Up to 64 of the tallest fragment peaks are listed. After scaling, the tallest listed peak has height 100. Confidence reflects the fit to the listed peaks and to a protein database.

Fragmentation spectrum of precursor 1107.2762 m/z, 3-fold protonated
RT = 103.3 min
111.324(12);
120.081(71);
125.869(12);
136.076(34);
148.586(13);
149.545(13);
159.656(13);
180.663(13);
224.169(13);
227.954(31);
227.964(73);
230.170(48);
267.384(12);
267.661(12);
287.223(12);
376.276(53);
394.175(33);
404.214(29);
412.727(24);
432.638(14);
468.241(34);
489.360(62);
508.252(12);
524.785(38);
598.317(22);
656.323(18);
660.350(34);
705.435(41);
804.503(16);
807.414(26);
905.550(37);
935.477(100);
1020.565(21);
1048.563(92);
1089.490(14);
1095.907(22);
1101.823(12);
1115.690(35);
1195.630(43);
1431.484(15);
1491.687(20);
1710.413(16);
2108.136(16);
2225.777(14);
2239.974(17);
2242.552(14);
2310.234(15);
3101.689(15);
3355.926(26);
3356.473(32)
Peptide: [TMT6plex]-STNQFQIFYTALLYNGNPITVTDLK[TMT6plex] (strong, 90%)
Mods: a TMT 6/10/11-plex tag on the N-terminus and a TMT 6/10/11-plex tag on K25
Formula: C148[13C]8H241N33[15N]2O44
Theoretical neutral mass: 3318.7906 Da
Share of listed intensity explained: 51%
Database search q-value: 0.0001
Source protein: V-type proton ATPase subunit S1 (VhaAC45, Q7JR49)
Position in protein: 198-222
Species: Drosophila melanogaster
Neutral mass: 3318.807 Da
Order not shown by the fragments: S1-Q4, Y9-N17, P18-I19, T22-D23
Peaks accounted for:
y1	376.276
y2	489.360
y4	705.435
y5	804.503
y6	905.550
y8	1115.690
b4	660.350
b5	807.414
b6	935.477
b7	1048.563
b8	1195.630
y17-NH3	2108.136
a7	1020.565
F immonium	120.081
Y immonium	136.076
whole tag	230.170

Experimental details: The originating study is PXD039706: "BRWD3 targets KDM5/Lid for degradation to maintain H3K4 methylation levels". The biological material was derived from Drosophila melanogaster. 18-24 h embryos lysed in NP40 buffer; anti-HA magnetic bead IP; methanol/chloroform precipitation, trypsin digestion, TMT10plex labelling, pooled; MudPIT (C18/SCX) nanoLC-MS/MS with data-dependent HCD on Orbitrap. Sample details: material: embryos; time: 18-24 h after egg laying; extract: anti-HA immunoprecipitation; mixed conditions: BRWD3-HA IP and Oregon-R control IP, 3 replicates each. Enzymatic digestion was performed using trypsin. Mass spectrometer Orbitrap Fusion, fragmentation HCD.